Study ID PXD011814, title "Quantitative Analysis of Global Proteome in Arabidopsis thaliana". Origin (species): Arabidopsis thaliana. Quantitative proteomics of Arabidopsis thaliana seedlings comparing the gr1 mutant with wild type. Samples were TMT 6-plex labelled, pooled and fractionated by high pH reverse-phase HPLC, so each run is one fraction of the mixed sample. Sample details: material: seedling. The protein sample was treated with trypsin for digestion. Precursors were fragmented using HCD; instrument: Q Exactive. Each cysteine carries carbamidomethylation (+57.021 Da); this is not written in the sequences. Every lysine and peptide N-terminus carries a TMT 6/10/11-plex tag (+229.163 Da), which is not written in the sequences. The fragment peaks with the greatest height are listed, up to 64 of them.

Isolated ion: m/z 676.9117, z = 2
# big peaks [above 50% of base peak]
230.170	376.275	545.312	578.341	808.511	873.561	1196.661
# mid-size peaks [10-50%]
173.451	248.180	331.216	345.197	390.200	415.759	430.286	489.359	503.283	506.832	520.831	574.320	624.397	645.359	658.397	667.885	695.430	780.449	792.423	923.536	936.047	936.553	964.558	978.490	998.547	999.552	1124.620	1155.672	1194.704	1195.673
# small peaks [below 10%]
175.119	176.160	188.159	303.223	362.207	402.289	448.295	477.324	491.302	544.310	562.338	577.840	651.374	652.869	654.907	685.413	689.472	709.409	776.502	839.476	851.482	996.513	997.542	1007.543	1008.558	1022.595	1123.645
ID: TVN(+0.98)LAFTK
Confidence in the match: very strong
PTMs: deamidation on N3 | Elemental formula: C57[13C]8H107N11[15N]2O17 | Monoisotopic mass: 1351.8117 Da | Matched intensity: 39% | Backbone bonds with an ion: 7 of 7 | Observed mass: 1351.809 Da
Peak annotations:
m/z 376.275: y1
m/z 477.324: y2
m/z 624.397: y3
m/z 695.430: y4
m/z 808.511: y5
m/z 923.536: y6
m/z 1022.595: y7
m/z 331.216: b1
m/z 430.286: b2
m/z 545.312: b3
m/z 658.397: b4
m/z 303.223: a1
m/z 402.289: a2
m/z 230.170: whole tag